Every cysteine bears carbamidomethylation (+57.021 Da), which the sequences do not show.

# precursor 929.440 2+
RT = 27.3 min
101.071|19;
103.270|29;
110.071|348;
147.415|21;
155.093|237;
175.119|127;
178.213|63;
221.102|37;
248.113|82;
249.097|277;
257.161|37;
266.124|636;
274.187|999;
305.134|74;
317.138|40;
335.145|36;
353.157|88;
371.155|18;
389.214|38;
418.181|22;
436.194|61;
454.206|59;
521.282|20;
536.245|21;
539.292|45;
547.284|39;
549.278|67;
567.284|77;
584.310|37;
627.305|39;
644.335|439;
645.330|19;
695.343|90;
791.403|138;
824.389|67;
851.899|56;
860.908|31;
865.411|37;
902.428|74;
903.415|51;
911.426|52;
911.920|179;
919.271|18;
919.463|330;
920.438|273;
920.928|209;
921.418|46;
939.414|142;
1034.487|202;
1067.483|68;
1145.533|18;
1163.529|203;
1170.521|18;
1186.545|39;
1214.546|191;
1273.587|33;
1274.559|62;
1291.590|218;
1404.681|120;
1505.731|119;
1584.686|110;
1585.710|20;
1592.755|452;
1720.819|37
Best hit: HQSTLQEDQFPSADVR 99%
Chemical formula: C78H120N24O29
Explained intensity: 88%
Backbone bonds with an ion: 14 of 15
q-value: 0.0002
Precursor neutral mass: 1856.865 Da
Residues the ladder does not order: S12-A13
Explained peaks:
- immonium Q, 101.07
- immonium H, 110.07
- y1, 175.12
- b2-H2O, 248.11
- b2-NH3, 249.10
- y2-NH3, 257.16
- b2, 266.12
- y2, 274.19
- b3-H2O, 335.15
- b3, 353.16
- PSAD internal, 371.16
- y3, 389.21
- b4-H2O, 436.19
- b4, 454.21
- a5, 539.29
- y5, 547.28
- b5-H2O, 549.28
- b5, 567.28
- y6-NH3, 627.31
- y6, 644.34
- y6 13C, 645.33
- b6, 695.34
- y7, 791.40
- b7, 824.39
- y15-H2O^2, 851.90
- y15^2, 860.91
- y8-NH3, 902.43
- a8, 911.43
- y8, 919.46
- p-H2O^2, 920.44
- p-NH3^2, 920.93
- b8-H2O, 921.42
- b8, 939.41
- y9, 1034.49
- b9, 1067.48
- y10-H2O, 1145.53
- y10, 1163.53
- a10, 1186.55
- b10, 1214.55
- y11-H2O, 1273.59
- y11-NH3, 1274.56
- y11, 1291.59
- y12, 1404.68
- y13, 1505.73
- b14, 1584.69
- b14 13C, 1585.71
- y14, 1592.76
- y15, 1720.82

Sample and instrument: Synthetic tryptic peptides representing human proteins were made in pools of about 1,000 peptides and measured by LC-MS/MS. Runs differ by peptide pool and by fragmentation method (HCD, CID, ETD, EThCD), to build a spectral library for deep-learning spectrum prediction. Sample details: run type: standard; material: synthetic tryptic peptide pool. Acquisition details: instrument Orbitrap Fusion ETD, fragmentation HCD. These are synthetic peptides, not a digest.